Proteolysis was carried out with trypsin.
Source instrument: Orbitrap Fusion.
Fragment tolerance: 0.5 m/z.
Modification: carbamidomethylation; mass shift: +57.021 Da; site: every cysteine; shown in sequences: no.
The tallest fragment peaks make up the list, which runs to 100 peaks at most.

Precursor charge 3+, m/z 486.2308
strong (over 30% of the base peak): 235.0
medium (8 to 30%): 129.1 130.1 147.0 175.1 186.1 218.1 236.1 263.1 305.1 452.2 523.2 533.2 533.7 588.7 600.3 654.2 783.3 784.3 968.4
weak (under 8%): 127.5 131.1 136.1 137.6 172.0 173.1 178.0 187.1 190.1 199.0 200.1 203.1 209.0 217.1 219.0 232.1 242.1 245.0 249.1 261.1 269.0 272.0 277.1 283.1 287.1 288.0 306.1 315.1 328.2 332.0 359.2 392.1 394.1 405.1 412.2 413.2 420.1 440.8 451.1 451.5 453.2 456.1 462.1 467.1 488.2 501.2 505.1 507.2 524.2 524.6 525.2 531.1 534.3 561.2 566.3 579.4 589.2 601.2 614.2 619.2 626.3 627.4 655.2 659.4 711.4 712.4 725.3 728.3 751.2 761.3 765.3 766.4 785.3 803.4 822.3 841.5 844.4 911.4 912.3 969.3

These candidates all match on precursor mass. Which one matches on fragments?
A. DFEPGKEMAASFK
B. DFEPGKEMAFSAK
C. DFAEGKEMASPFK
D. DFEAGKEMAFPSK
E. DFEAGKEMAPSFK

DFEPGKEMAFSAK, candidate B.

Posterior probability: 99%
Peak assignments: 147.0 is y1; 218.1 is y2; 305.1 is y3; 452.2 is y4; 523.2 is y5; 654.2 is y6; 783.3 is y7; 911.4 is y8; 968.4 is y9; 533.2 is y10++; 263.1 is b2; 129.1 is y1-H2O; 200.1 is y2-H2O; 588.7 is y11-H2O++; 235.0 is a2; 453.2 is y4 13C; 655.2 is y6 13C; 784.3 is y7 13C; 969.3 is y9 13C